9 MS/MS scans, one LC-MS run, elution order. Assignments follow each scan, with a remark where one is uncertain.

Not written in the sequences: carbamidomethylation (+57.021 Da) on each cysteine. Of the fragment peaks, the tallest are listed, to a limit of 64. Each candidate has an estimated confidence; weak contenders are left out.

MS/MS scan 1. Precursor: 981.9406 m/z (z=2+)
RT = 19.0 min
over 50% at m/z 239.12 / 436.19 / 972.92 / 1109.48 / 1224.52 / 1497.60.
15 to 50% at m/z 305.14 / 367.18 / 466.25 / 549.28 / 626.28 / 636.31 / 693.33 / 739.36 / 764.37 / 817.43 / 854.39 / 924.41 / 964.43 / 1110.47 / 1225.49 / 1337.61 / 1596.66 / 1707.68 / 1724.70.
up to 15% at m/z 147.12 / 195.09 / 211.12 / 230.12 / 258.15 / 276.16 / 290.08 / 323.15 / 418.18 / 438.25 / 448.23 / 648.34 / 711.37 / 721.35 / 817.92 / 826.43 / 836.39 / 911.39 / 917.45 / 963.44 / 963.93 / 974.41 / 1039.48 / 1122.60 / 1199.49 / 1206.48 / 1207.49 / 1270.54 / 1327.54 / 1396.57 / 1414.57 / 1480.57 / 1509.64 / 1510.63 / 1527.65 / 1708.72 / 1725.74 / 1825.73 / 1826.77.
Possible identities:
- HTQVCIN[Deamidated]GQCAGSICEK (near certain, 99%)
Chemical formula: C77H127N25O29S3
Share of listed intensity explained: 77%
Ions assigned: y(11) 1224.52; parent-H2O++ 972.92; y(10) 1109.48; b(2) 239.12; y(3) 436.19; y(13) 1497.60; b(6) 739.36; b(7) 854.39; b(4) 466.25; y(6) 693.33; b(5) 626.28; y(14) 1596.66; y(8) 924.41; y(12) 1337.61; b(3) 367.18; y(4) 549.28; y(5) 636.31; y(7) 764.37; a(6) 711.37; b(14) 1527.65; b(11) 1270.54; b(7)-H2O 836.39; internal TQ 230.12; b(13) 1414.57; b(13)-H2O 1396.57; b(6)-H2O 721.35; y(2) 276.16; y(1) 147.12; b(9) 1039.48; y(2)-H2O 258.15; b(14)-H2O 1509.64; a(4) 438.25; b(12) 1327.54; y(11)-NH3 1207.49; b(4)-H2O 448.23; b(10) 1199.49; y(11)-H2O 1206.48; y(13)-NH3 1480.57; a(2) 211.12; b(8) 911.39; internal CE 290.08; b(14)-NH3 1510.63; y(3)-H2O 418.18

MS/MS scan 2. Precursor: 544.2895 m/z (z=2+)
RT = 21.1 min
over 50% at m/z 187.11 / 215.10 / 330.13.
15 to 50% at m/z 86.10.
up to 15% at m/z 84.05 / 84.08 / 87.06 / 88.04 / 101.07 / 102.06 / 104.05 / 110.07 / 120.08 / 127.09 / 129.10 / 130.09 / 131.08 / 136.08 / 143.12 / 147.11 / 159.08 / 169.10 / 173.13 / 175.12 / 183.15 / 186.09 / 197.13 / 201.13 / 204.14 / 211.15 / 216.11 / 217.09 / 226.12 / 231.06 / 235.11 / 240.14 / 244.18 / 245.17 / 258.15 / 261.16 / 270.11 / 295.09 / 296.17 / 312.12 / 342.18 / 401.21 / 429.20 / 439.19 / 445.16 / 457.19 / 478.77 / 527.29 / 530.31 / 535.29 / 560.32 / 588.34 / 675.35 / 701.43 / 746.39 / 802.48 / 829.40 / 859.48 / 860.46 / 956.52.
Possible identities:
- MPLADSQAVR (likely, 80%)
Ions assigned: L/I immonium 86.10; M immonium 104.05; y(7) 746.39; y(1) 175.12; y(9)++ 478.77; y(8) 859.48; D immonium 88.04; Q-NH3 immonium 84.05; b(3) 342.18; Q immonium 101.07; y(9) 956.52; y(6) 675.35; y(5) 560.32; parent-H2O++ 535.29

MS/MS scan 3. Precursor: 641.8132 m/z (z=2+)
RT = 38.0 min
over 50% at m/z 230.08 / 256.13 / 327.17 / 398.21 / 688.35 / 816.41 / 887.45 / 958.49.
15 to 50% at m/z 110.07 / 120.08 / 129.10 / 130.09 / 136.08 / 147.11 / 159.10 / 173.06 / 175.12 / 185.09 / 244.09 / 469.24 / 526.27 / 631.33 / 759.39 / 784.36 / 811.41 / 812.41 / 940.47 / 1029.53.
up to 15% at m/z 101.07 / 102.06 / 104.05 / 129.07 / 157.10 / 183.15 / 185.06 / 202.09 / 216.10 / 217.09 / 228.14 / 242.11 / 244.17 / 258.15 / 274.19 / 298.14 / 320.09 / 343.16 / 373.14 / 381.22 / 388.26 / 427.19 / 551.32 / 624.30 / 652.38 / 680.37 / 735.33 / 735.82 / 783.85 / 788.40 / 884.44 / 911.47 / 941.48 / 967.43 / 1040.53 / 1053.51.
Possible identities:
- DNLEMEYLQK (very likely, 90%)
Chemical formula: C55H87N13O20S
Share of listed intensity explained: 19%
Cleavage: one end was not made by the enzyme
Ions assigned: b(2) 230.08; y(1)-H2O 129.10; y(1) 147.11; Y immonium 136.08; y(7) 940.47; y(6) 811.41; y(1)-NH3 130.09; Q immonium 101.07; E immonium 102.06; y(5) 680.37; b(3) 343.16; M immonium 104.05; a(2) 202.09; y(3) 388.26; y(4) 551.32

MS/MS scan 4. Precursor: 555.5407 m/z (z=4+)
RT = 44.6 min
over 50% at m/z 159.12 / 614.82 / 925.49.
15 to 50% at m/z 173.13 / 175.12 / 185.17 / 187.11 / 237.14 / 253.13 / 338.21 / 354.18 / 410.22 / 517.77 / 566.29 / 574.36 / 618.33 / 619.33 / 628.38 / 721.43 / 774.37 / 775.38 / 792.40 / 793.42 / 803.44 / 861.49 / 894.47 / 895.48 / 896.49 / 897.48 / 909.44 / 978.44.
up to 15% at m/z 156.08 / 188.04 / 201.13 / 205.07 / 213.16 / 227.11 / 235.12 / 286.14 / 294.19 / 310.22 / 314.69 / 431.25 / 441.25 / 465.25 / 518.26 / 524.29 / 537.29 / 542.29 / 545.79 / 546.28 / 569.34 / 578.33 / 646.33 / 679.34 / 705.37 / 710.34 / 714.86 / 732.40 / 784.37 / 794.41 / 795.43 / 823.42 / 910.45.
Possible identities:
- VHLDIQVGEHAN[Deamidated]NYPEIAAK (long shot, 30%)
- VHLDIQVGEHANN[Deamidated]YPEIAAK (long shot, 20%)
The fragments leave the site open.
Ions assigned (best match): y(6) 628.38; b(2) 237.14; b(16)++ 909.44; y(10)++ 546.28; b(13)++ 714.86; y(2)-NH3 201.13; y(6)++ 314.69; b(4) 465.25; b(5) 578.33

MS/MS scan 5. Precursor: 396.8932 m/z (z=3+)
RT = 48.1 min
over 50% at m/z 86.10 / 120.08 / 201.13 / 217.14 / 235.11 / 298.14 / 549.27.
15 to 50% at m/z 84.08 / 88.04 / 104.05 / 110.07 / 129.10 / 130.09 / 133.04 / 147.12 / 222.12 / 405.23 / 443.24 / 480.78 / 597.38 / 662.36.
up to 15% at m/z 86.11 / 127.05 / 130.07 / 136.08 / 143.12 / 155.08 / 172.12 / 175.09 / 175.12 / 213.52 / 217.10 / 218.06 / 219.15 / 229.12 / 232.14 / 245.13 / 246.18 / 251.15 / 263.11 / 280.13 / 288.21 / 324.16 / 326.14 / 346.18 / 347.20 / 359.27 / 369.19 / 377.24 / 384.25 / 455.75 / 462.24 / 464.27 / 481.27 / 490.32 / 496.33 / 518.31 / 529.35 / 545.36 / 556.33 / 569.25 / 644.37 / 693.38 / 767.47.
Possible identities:
- DIPGLHLPGGGR (very likely, 95%)
Chemical formula: C52H85N17O15
Share of listed intensity explained: 29%
Cleavage: one end was not made by the enzyme
Ions assigned: L/I immonium 86.10; a(2) 201.13; y(5) 443.24; H immonium 110.07; a(1) 88.04; y(10)++ 480.78; y(5)++ 222.12; internal PGLH 405.23; y(6) 556.33; y(1) 175.12; y(7)++ 347.20; y(2) 232.14; y(4) 346.18; b(2) 229.12; internal PGLHL 518.31; y(7) 693.38

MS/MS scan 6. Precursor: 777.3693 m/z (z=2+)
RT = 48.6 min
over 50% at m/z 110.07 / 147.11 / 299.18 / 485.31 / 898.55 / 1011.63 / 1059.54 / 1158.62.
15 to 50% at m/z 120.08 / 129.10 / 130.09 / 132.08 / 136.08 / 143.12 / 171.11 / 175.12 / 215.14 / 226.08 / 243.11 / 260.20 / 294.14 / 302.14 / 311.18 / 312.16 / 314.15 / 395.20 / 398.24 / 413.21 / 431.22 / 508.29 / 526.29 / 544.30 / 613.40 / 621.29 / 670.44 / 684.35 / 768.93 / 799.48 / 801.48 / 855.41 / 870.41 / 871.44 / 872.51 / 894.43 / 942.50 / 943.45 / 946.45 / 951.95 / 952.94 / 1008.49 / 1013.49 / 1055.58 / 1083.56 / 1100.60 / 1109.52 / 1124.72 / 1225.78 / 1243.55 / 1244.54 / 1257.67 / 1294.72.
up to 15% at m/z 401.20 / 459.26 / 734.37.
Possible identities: no reliable match

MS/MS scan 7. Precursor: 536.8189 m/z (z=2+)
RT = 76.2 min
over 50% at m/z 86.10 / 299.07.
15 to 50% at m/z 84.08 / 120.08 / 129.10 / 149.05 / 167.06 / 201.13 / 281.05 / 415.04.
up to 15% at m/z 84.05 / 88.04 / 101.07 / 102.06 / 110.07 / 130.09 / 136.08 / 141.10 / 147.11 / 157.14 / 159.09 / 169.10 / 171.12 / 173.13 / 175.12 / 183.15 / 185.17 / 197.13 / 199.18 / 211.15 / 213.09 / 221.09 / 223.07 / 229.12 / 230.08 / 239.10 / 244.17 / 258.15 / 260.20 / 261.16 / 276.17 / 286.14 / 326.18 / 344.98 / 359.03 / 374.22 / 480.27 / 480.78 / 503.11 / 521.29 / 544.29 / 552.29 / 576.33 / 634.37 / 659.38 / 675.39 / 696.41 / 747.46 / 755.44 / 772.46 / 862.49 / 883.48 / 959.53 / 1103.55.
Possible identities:
- IPDLLFAQR (very likely, 95%)
Chemical formula: C50H81N13O13
Share of listed intensity explained: 29%
Cleavage: one end was not made by the enzyme
Ions assigned: L/I immonium 86.10; F immonium 120.08; y(7) 862.49; y(4) 521.29; y(8)++ 480.27; Q-NH3 immonium 84.05; b(3) 326.18; y(6) 747.46; a(2) 183.15; Q immonium 101.07; y(5) 634.37; y(1) 175.12; y(8) 959.53; b(2) 211.15; D immonium 88.04; y(3) 374.22

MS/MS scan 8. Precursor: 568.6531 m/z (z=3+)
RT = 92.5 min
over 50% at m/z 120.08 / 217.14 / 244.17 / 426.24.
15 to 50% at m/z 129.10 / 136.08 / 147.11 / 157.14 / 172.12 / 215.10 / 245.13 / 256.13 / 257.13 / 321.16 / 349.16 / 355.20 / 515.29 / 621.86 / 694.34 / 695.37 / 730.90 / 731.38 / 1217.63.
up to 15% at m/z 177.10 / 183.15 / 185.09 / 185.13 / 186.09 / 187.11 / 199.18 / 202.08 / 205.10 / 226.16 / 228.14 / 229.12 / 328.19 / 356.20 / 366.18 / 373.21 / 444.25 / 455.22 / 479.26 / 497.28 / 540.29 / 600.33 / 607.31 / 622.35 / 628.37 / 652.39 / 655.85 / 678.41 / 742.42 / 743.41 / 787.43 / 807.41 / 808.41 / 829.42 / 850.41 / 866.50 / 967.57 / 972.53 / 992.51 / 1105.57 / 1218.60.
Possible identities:
- SGGFIGFATTIHQIVR (toss-up, 50%)
Ions assigned: F immonium 120.08; y(11)++ 621.86; b(4) 349.16; y(5) 652.39; y(13)-NH3++ 743.41; y(12)++ 678.41; y(8) 967.57; b(3) 202.08

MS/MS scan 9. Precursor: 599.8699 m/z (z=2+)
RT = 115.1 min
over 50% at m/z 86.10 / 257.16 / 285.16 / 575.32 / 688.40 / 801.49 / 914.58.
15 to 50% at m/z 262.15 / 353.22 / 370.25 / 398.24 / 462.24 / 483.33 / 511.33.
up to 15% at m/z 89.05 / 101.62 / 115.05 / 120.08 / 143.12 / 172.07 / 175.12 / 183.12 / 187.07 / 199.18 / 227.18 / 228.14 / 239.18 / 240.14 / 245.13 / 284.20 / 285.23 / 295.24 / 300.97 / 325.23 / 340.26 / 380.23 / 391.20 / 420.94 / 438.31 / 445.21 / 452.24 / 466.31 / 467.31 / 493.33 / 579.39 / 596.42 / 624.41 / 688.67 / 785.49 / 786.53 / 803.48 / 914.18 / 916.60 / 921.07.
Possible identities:
- GGGLLLLLAESR (near certain, 99%)
Chemical formula: C53H95N15O16
Share of listed intensity explained: 86%
Cleavage: one end was not made by the enzyme
Ions assigned: y(7) 801.49; y(6) 688.40; L/I immonium 86.10; y(5) 575.32; y(8) 914.58; b(4) 285.16; a(4) 257.16; a(5) 370.25; y(4) 462.24; b(5) 398.24; y(2) 262.15; a(6) 483.33; b(6) 511.33; y(3) 391.20; internal LL 227.18; b(3) 172.07; internal LL-CO 199.18; y(1) 175.12; a(7) 596.42; b(7) 624.41; internal LLL 340.26; internal GLL 284.20; internal GGL 228.14; y(2)-NH3 245.13; y(4)-NH3 445.21; b(2) 115.05; b(5)-H2O 380.23

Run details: Source species: Homo sapiens. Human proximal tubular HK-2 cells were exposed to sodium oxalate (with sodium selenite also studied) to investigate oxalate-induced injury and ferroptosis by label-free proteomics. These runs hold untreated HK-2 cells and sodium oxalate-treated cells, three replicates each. Conditions of this sample: strain: HK-2; material: cells; treatment: sodium oxalate. The digest was prepared with trypsin. Mass spectrometer: Q Exactive. Fragmentation method: HCD.